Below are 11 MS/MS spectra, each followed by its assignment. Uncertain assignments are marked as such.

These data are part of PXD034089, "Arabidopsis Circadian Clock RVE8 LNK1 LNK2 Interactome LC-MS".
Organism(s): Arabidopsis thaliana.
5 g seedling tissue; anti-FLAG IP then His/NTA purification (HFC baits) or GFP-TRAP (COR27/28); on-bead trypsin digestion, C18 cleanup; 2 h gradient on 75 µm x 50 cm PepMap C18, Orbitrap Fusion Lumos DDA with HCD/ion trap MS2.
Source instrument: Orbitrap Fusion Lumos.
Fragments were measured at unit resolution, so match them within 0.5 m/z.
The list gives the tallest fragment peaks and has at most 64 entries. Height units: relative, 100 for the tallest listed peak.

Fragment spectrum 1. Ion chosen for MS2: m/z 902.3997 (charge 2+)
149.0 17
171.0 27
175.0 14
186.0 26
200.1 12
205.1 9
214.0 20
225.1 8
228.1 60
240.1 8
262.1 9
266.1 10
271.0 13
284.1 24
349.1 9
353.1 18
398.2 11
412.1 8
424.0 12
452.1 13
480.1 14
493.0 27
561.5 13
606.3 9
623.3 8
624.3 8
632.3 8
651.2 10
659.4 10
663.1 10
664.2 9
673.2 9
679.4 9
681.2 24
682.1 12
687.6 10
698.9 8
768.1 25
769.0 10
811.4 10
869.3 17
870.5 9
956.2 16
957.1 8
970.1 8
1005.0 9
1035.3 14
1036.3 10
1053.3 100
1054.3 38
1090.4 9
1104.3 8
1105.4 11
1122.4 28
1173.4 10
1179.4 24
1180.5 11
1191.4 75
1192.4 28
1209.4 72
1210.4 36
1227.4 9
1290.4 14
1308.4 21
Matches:
- GLLNVSS(ph)PSTSGMGSSSR 95%
Annotated peaks:
149.0 17 unknown
171.0 27 b(2)
175.0 14 y(1)
186.0 26 unknown
200.1 12 unknown
205.1 9 unknown
214.0 20 unknown
225.1 8 unknown
228.1 60 unknown
240.1 8 unknown
262.1 9 y(2)
266.1 10 b(3)-H2O
271.0 13 unknown
284.1 24 b(3)
349.1 9 y(3)
353.1 18 unknown
398.2 11 b(4)
412.1 8 unknown
424.0 12 unknown
452.1 13 unknown
480.1 14 b(5)-NH3
493.0 27 y(5)
561.5 13 unknown
606.3 9 unknown
623.3 8 unknown
624.3 8 y(6)
632.3 8 unknown
651.2 10 unknown
659.4 10 unknown
663.1 10 y(7)-H2O
664.2 9 unknown
673.2 9 unknown
679.4 9 unknown
681.2 24 y(7)
682.1 12 y(7) isotope
687.6 10 unknown
698.9 8 unknown
768.1 25 y(8)
769.0 10 y(8) isotope
811.4 10 unknown
869.3 17 y(9)
870.5 9 y(9) isotope
956.2 16 y(10)
957.1 8 y(10) isotope
970.1 8 unknown
1005.0 9 unknown
1035.3 14 y(11)-H2O
1036.3 10 unknown
1053.3 100 y(11)
1054.3 38 y(11) isotope
1090.4 9 unknown
1104.3 8 unknown
1105.4 11 b(11)-H2O
1122.4 28 y(12)-H3PO4
1173.4 10 unknown
1179.4 24 unknown
1180.5 11 unknown
1191.4 75 unknown
1192.4 28 unknown
1209.4 72 y(13)-H3PO4
1210.4 36 y(13)-H3PO4 isotope
1227.4 9 unknown
1290.4 14 y(13)-NH3
1308.4 21 y(14)-H3PO4

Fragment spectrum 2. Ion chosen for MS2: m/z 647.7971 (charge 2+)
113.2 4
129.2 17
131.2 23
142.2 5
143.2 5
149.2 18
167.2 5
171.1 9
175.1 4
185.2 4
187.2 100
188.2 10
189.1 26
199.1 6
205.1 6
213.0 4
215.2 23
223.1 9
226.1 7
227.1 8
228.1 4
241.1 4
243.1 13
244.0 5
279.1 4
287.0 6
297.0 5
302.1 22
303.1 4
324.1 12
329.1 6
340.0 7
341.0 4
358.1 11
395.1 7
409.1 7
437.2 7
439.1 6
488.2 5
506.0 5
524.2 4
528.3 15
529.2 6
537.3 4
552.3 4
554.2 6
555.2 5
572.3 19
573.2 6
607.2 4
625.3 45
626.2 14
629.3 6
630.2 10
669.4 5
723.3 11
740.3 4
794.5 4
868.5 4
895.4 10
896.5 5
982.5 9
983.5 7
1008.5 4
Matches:
- TLNKDPPEIST(ph) 55%
- TLNKDPPEIS(ph)T 45%
Annotated peaks (top candidate):
113.2 4 unknown
129.2 17 unknown
131.2 23 unknown
142.2 5 unknown
143.2 5 unknown
149.2 18 unknown
167.2 5 unknown
171.1 9 unknown
175.1 4 unknown
185.2 4 unknown
187.2 100 a(2)
188.2 10 unknown
189.1 26 y(2)-H3PO4
199.1 6 unknown
205.1 6 unknown
213.0 4 unknown
215.2 23 b(2)
223.1 9 unknown
226.1 7 unknown
227.1 8 unknown
228.1 4 unknown
241.1 4 unknown
243.1 13 unknown
244.0 5 unknown
279.1 4 unknown
287.0 6 y(2)
297.0 5 unknown
302.1 22 y(3)-H3PO4
303.1 4 unknown
324.1 12 unknown
329.1 6 b(3)
340.0 7 unknown
341.0 4 unknown
358.1 11 unknown
395.1 7 unknown
409.1 7 unknown
437.2 7 unknown
439.1 6 unknown
488.2 5 unknown
506.0 5 unknown
524.2 4 unknown
528.3 15 y(5)-H3PO4
529.2 6 unknown
537.3 4 unknown
552.3 4 unknown
554.2 6 b(5)-H2O
555.2 5 unknown
572.3 19 b(5)
573.2 6 b(5) isotope
607.2 4 unknown
625.3 45 y(6)-H3PO4
626.2 14 y(5)
629.3 6 unknown
630.2 10 unknown
669.4 5 b(6)
723.3 11 y(6)
740.3 4 y(7)-H3PO4
794.5 4 unknown
868.5 4 y(8)-H3PO4
895.4 10 b(8)
896.5 5 b(8) isotope
982.5 9 y(9)-H3PO4
983.5 7 unknown
1008.5 4 b(9)

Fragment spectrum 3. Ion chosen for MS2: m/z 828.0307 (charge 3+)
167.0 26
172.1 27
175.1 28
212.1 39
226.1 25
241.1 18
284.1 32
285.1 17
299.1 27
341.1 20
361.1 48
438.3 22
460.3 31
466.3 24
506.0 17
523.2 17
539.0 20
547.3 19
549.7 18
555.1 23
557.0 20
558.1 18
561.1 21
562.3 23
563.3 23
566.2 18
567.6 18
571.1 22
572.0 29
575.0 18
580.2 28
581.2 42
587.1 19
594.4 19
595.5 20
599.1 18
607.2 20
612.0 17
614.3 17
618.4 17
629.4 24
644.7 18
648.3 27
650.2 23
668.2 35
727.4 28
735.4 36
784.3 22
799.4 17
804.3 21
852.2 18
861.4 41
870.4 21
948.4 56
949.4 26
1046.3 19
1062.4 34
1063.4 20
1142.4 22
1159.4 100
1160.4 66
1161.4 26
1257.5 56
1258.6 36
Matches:
- EEGPADSLALGNAPNSGS(ph)SSTVGER 90%
- EEGPADSLALGNAPNSGSS(ph)STVGER 5%
Annotated peaks (top candidate):
167.0 26 unknown
172.1 27 unknown
175.1 28 y(1)
212.1 39 unknown
226.1 25 unknown
241.1 18 b(2)-H2O
284.1 32 unknown
285.1 17 unknown
299.1 27 unknown
341.1 20 unknown
361.1 48 y(3)
438.3 22 unknown
460.3 31 y(4)
466.3 24 unknown
506.0 17 unknown
523.2 17 unknown
539.0 20 unknown
547.3 19 unknown
549.7 18 unknown
555.1 23 unknown
557.0 20 unknown
558.1 18 unknown
561.1 21 unknown
562.3 23 unknown
563.3 23 unknown
566.2 18 unknown
567.6 18 unknown
571.1 22 unknown
572.0 29 unknown
575.0 18 unknown
580.2 28 unknown
581.2 42 b(6)-H2O or y(11)++
587.1 19 unknown
594.4 19 unknown
595.5 20 unknown
599.1 18 b(6)
607.2 20 unknown
612.0 17 unknown
614.3 17 unknown
618.4 17 unknown
629.4 24 y(12)++
644.7 18 unknown
648.3 27 y(6)
650.2 23 unknown
668.2 35 b(7)-H2O
727.4 28 unknown
735.4 36 y(7)
784.3 22 unknown
799.4 17 b(8)
804.3 21 y(8)-H3PO4
852.2 18 unknown
861.4 41 y(9)-H3PO4
870.4 21 b(9)
948.4 56 y(10)-H3PO4
949.4 26 y(10)-H3PO4 isotope
1046.3 19 y(10)
1062.4 34 y(11)-H3PO4
1063.4 20 y(11)-H3PO4 isotope
1142.4 22 y(11)-H2O
1159.4 100 unknown
1160.4 66 y(11)
1161.4 26 y(11) isotope
1257.5 56 y(12)
1258.6 36 y(12) isotope

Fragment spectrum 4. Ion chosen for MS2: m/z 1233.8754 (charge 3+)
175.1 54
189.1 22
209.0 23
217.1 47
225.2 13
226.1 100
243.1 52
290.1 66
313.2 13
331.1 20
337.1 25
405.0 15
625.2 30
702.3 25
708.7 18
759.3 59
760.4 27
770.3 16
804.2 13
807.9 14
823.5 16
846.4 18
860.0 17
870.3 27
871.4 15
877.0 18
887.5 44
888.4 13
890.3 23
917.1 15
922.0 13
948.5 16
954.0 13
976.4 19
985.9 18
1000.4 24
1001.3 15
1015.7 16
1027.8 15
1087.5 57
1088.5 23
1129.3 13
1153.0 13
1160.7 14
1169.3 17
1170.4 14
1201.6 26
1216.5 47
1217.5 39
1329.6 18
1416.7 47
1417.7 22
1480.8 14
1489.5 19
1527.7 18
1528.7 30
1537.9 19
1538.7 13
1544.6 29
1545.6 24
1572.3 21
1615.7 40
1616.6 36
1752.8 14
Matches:
- SENKPS(ph)PSSASNESYTSNHAQSIESLQGPTVDDR 80%
Annotated peaks:
175.1 54 y(1)
189.1 22 a(2)
209.0 23 unknown
217.1 47 b(2)
225.2 13 unknown
226.1 100 unknown
243.1 52 unknown
290.1 66 y(2)
313.2 13 b(6)-H3PO4++
331.1 20 b(3)
337.1 25 unknown
405.0 15 y(3) or b(8)-H3PO4++
625.2 30 b(6)-H3PO4
702.3 25 y(6)
708.7 18 unknown
759.3 59 y(7)
760.4 27 y(7) isotope
770.3 16 unknown
804.2 13 unknown
807.9 14 unknown
823.5 16 b(15)++
846.4 18 unknown
860.0 17 unknown
870.3 27 y(8)-NH3
871.4 15 y(8)-NH3 isotope
877.0 18 y(16)++
887.5 44 y(8)
888.4 13 y(8) isotope
890.3 23 b(8)-NH3
917.1 15 unknown
922.0 13 unknown
948.5 16 unknown
954.0 13 unknown
976.4 19 b(9)-H2O
985.9 18 unknown
1000.4 24 y(9)
1001.3 15 y(9) isotope
1015.7 16 unknown
1027.8 15 y(19)++
1087.5 57 y(10)
1088.5 23 y(10) isotope
1129.3 13 unknown
1153.0 13 y(21)++
1160.7 14 unknown
1169.3 17 unknown
1170.4 14 unknown
1201.6 26 parent-H3PO4+++
1216.5 47 y(11)
1217.5 39 unknown
1329.6 18 y(12)
1416.7 47 y(13)
1417.7 22 y(13) isotope
1480.8 14 unknown
1489.5 19 y(28)++
1527.7 18 y(14)-NH3
1528.7 30 unknown
1537.9 19 unknown
1538.7 13 unknown
1544.6 29 y(14)
1545.6 24 y(14) isotope
1572.3 21 unknown
1615.7 40 y(15)
1616.6 36 y(15) isotope
1752.8 14 y(16)

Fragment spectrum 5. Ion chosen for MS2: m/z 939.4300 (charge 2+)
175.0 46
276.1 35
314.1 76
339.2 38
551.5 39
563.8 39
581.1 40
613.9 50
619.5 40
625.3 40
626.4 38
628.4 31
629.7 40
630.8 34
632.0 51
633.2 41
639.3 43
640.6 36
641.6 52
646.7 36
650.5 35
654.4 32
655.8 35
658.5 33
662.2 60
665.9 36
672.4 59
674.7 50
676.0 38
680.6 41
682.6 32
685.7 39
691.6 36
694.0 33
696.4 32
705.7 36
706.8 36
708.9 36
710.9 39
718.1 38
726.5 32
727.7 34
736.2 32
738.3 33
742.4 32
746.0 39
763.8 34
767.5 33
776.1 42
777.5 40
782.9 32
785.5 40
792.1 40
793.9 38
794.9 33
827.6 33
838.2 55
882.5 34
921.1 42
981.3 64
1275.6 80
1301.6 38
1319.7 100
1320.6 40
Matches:
- NAQM(ox)PLQVSTS(ph)FTTTR 30%
- NAQM(ox)PLQVSTSFTT(ph)TR 25%
- NAQM(ox)PLQVS(ph)TSFTTTR 15%
- NAQM(ox)PLQVSTSFT(ph)TTR 15%
Annotated peaks (top candidate):
175.0 46 y(1)
276.1 35 y(2)
314.1 76 b(3)
339.2 38 unknown
551.5 39 unknown
563.8 39 unknown
581.1 40 unknown
613.9 50 unknown
619.5 40 unknown
625.3 40 y(5)
626.4 38 unknown
628.4 31 unknown
629.7 40 unknown
630.8 34 unknown
632.0 51 unknown
633.2 41 unknown
639.3 43 unknown
640.6 36 unknown
641.6 52 unknown
646.7 36 unknown
650.5 35 unknown
654.4 32 unknown
655.8 35 unknown
658.5 33 unknown
662.2 60 unknown
665.9 36 unknown
672.4 59 unknown
674.7 50 unknown
676.0 38 unknown
680.6 41 unknown
682.6 32 unknown
685.7 39 unknown
691.6 36 unknown
694.0 33 unknown
696.4 32 unknown
705.7 36 unknown
706.8 36 unknown
708.9 36 unknown
710.9 39 unknown
718.1 38 unknown
726.5 32 unknown
727.7 34 unknown
736.2 32 unknown
738.3 33 unknown
742.4 32 unknown
746.0 39 unknown
763.8 34 unknown
767.5 33 unknown
776.1 42 unknown
777.5 40 unknown
782.9 32 y(13)++
785.5 40 unknown
792.1 40 unknown
793.9 38 unknown
794.9 33 unknown
827.6 33 unknown
838.2 55 unknown
882.5 34 y(15)++ or y(8)-H3PO4
921.1 42 unknown
981.3 64 unknown
1275.6 80 unknown
1301.6 38 unknown
1319.7 100 y(12)-H3PO4
1320.6 40 y(11)

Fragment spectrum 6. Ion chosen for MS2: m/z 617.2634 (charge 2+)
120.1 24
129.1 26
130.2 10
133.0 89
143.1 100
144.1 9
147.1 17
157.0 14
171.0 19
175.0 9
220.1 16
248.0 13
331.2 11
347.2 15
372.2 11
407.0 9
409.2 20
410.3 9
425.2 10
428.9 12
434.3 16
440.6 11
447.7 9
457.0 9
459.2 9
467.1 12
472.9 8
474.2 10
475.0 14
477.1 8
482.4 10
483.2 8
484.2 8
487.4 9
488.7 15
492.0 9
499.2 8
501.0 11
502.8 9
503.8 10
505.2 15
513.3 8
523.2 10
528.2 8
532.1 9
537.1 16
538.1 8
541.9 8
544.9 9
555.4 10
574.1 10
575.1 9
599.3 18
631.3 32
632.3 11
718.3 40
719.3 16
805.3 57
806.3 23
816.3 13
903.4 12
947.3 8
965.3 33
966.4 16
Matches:
- GIC(cam)SSGS(ph)ASSLK 85%
- GIC(cam)SS(ph)GSASSLK 10%
Annotated peaks (top candidate):
120.1 24 unknown
129.1 26 unknown
130.2 10 unknown
133.0 89 unknown
143.1 100 a(2)
144.1 9 unknown
147.1 17 y(1)
157.0 14 unknown
171.0 19 b(2)
175.0 9 unknown
220.1 16 unknown
248.0 13 unknown
331.2 11 b(3)
347.2 15 y(3)
372.2 11 unknown
407.0 9 unknown
409.2 20 unknown
410.3 9 unknown
425.2 10 unknown
428.9 12 unknown
434.3 16 y(4)
440.6 11 unknown
447.7 9 unknown
457.0 9 unknown
459.2 9 unknown
467.1 12 unknown
472.9 8 unknown
474.2 10 unknown
475.0 14 unknown
477.1 8 a(5)
482.4 10 unknown
483.2 8 unknown
484.2 8 unknown
487.4 9 unknown
488.7 15 unknown
492.0 9 unknown
499.2 8 unknown
501.0 11 unknown
502.8 9 unknown
503.8 10 unknown
505.2 15 y(5) or b(5)
513.3 8 unknown
523.2 10 unknown
528.2 8 unknown
532.1 9 unknown
537.1 16 unknown
538.1 8 unknown
541.9 8 unknown
544.9 9 unknown
555.4 10 unknown
574.1 10 unknown
575.1 9 unknown
599.3 18 unknown
631.3 32 y(7)-H3PO4
632.3 11 y(7)-H3PO4 isotope
718.3 40 y(8)-H3PO4
719.3 16 y(8)-H3PO4 isotope
805.3 57 y(9)-H3PO4
806.3 23 y(9)-H3PO4 isotope
816.3 13 y(8)
903.4 12 y(9)
947.3 8 unknown
965.3 33 y(10)-H3PO4
966.4 16 y(10)-H3PO4 isotope

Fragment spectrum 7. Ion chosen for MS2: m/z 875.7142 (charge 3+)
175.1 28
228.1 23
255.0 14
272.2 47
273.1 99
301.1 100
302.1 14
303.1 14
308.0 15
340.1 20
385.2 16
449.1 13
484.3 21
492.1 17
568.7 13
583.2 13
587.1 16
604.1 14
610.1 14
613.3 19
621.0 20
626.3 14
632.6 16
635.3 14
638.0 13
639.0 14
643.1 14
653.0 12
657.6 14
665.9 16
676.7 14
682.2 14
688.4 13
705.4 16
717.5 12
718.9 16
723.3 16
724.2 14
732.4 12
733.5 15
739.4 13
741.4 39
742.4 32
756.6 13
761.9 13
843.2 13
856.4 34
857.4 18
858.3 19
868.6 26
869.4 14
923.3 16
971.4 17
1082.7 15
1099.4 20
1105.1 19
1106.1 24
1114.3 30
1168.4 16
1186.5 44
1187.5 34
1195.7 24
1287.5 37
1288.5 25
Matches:
- HYTSDTSHS(ph)NKTSQDDQEVIPR 65%
- HYTSDTS(ph)HSNKTSQDDQEVIPR 25%
Annotated peaks (top candidate):
175.1 28 y(1)
228.1 23 unknown
255.0 14 unknown
272.2 47 y(2)
273.1 99 a(2)
301.1 100 b(2)
302.1 14 unknown
303.1 14 unknown
308.0 15 unknown
340.1 20 unknown
385.2 16 y(3)
449.1 13 unknown
484.3 21 y(4)
492.1 17 unknown
568.7 13 unknown
583.2 13 unknown
587.1 16 unknown
604.1 14 b(5)
610.1 14 unknown
613.3 19 y(5)
621.0 20 unknown
626.3 14 unknown
632.6 16 unknown
635.3 14 unknown
638.0 13 unknown
639.0 14 unknown
643.1 14 unknown
653.0 12 unknown
657.6 14 unknown
665.9 16 unknown
676.7 14 unknown
682.2 14 unknown
688.4 13 unknown
705.4 16 b(6)
717.5 12 unknown
718.9 16 unknown
723.3 16 y(6)-H2O
724.2 14 unknown
732.4 12 unknown
733.5 15 unknown
739.4 13 unknown
741.4 39 y(6)
742.4 32 unknown
756.6 13 unknown
761.9 13 unknown
843.2 13 parent-H3PO4+++
856.4 34 y(7)
857.4 18 y(7) isotope
858.3 19 unknown
868.6 26 unknown
869.4 14 unknown
923.3 16 unknown
971.4 17 y(8)
1082.7 15 unknown
1099.4 20 y(9)
1105.1 19 unknown
1106.1 24 unknown
1114.3 30 unknown
1168.4 16 b(20)-H2O++ or y(10)-H2O
1186.5 44 y(10)
1187.5 34 y(10) isotope
1195.7 24 y(21)-H3PO4++
1287.5 37 y(11)
1288.5 25 y(11) isotope

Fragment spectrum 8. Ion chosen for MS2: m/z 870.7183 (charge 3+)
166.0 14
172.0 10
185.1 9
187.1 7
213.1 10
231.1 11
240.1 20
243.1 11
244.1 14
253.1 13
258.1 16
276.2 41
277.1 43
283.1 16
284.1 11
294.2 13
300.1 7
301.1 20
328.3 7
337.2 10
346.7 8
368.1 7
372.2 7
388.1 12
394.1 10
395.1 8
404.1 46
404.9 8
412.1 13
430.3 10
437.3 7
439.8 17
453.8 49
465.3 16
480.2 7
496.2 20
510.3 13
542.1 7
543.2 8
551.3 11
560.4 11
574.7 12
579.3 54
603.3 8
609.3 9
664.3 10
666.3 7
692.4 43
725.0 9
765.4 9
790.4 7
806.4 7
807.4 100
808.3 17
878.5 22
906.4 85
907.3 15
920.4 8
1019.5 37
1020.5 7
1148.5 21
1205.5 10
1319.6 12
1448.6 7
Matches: none found

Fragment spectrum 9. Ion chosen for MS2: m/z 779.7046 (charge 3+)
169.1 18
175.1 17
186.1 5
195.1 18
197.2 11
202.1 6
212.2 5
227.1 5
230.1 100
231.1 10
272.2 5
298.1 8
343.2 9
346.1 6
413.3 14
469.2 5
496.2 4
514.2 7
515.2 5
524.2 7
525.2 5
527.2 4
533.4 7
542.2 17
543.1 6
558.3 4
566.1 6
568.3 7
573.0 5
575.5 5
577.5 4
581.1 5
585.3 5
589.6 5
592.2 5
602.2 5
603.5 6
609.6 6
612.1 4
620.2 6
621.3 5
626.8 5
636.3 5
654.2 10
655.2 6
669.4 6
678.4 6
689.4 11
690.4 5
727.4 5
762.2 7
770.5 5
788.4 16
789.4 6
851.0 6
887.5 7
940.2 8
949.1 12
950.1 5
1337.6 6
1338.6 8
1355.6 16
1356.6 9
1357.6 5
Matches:
- TQIPVTDEPENQVVS(ph)SSNGKK 50%
- TQIPVTDEPENQVVSS(ph)SNGKK 30%
- TQIPVTDEPENQVVSSS(ph)NGKK 20%
Annotated peaks (top candidate):
169.1 18 unknown
175.1 17 unknown
186.1 5 unknown
195.1 18 unknown
197.2 11 unknown
202.1 6 a(2)
212.2 5 b(2)-H2O
227.1 5 unknown
230.1 100 b(2)
231.1 10 unknown
272.2 5 unknown
298.1 8 unknown
343.2 9 b(3)
346.1 6 unknown
413.3 14 unknown
469.2 5 unknown
496.2 4 unknown
514.2 7 unknown
515.2 5 unknown
524.2 7 unknown
525.2 5 unknown
527.2 4 unknown
533.4 7 y(5)
542.2 17 unknown
543.1 6 unknown
558.3 4 unknown
566.1 6 unknown
568.3 7 unknown
573.0 5 unknown
575.5 5 unknown
577.5 4 unknown
581.1 5 unknown
585.3 5 unknown
589.6 5 unknown
592.2 5 unknown
602.2 5 unknown
603.5 6 unknown
609.6 6 unknown
612.1 4 unknown
620.2 6 y(6)
621.3 5 unknown
626.8 5 unknown
636.3 5 unknown
654.2 10 unknown
655.2 6 unknown
669.4 6 unknown
678.4 6 y(13)-H3PO4++
689.4 11 y(7)-H3PO4
690.4 5 y(7)-H3PO4 isotope
727.4 5 unknown
762.2 7 unknown
770.5 5 unknown
788.4 16 y(8)-H3PO4
789.4 6 y(8)-H3PO4 isotope
851.0 6 unknown
887.5 7 y(9)-H3PO4
940.2 8 unknown
949.1 12 y(18)-H3PO4++
950.1 5 unknown
1337.6 6 unknown
1338.6 8 unknown
1355.6 16 y(13)-H3PO4
1356.6 9 unknown
1357.6 5 unknown

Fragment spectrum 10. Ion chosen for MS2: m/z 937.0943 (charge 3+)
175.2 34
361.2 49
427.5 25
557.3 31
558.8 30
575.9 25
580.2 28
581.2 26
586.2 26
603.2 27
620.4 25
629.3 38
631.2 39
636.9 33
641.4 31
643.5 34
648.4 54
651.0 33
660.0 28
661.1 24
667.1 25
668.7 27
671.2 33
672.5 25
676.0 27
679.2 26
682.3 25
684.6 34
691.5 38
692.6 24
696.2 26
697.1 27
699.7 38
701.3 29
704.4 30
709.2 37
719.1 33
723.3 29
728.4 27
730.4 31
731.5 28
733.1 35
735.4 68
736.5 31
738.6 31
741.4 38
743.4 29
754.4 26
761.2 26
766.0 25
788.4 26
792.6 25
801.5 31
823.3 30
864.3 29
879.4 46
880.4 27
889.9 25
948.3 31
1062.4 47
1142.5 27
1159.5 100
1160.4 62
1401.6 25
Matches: not identified

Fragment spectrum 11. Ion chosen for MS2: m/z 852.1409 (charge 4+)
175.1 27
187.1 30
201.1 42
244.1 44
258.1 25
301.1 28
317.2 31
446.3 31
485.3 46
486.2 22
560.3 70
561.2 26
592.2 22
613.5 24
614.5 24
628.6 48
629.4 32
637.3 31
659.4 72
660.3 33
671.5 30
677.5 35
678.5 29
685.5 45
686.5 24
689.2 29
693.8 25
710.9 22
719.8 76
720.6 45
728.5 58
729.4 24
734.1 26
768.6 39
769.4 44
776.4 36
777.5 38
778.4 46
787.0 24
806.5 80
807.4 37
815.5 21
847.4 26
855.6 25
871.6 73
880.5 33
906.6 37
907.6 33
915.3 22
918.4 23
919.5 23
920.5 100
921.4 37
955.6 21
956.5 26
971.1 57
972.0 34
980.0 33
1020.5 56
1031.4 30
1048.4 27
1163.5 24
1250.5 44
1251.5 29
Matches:
- QLSS(ph)HSRDHDQISVGEAEVSDQNFVNEGIK 40%
- QLS(ph)SHSRDHDQISVGEAEVSDQNFVNEGIK 30%
- QLSSHS(ph)RDHDQISVGEAEVSDQNFVNEGIK 25%
Annotated peaks (top candidate):
175.1 27 unknown
187.1 30 unknown
201.1 42 unknown
244.1 44 unknown
258.1 25 unknown
301.1 28 a(3)
317.2 31 y(3)
446.3 31 y(4)
485.3 46 unknown
486.2 22 unknown
560.3 70 y(5)
561.2 26 y(5) isotope
592.2 22 unknown
613.5 24 unknown
614.5 24 unknown
628.6 48 unknown
629.4 32 unknown
637.3 31 b(11)-H3PO4++
659.4 72 y(6)
660.3 33 y(6) isotope
671.5 30 unknown
677.5 35 unknown
678.5 29 unknown
685.5 45 unknown
686.5 24 unknown
689.2 29 unknown
693.8 25 b(12)-H3PO4++
710.9 22 unknown
719.8 76 unknown
720.6 45 unknown
728.5 58 unknown
729.4 24 unknown
734.1 26 unknown
768.6 39 unknown
769.4 44 unknown
776.4 36 unknown
777.5 38 unknown
778.4 46 b(7)-H3PO4
787.0 24 b(14)-H3PO4++ or b(21)+++
806.5 80 y(7)
807.4 37 y(7) isotope
815.5 21 b(15)-H3PO4++
847.4 26 unknown
855.6 25 b(15)-H2O++
871.6 73 unknown
880.5 33 unknown
906.6 37 unknown
907.6 33 unknown
915.3 22 b(17)-H3PO4++
918.4 23 y(17)++
919.5 23 unknown
920.5 100 y(8)
921.4 37 y(8) isotope
955.6 21 b(17)-H2O++
956.5 26 unknown
971.1 57 y(26)+++
972.0 34 unknown
980.0 33 b(18)-H3PO4++
1020.5 56 unknown
1031.4 30 y(9)-NH3
1048.4 27 y(9)
1163.5 24 y(10)
1250.5 44 y(11)
1251.5 29 unknown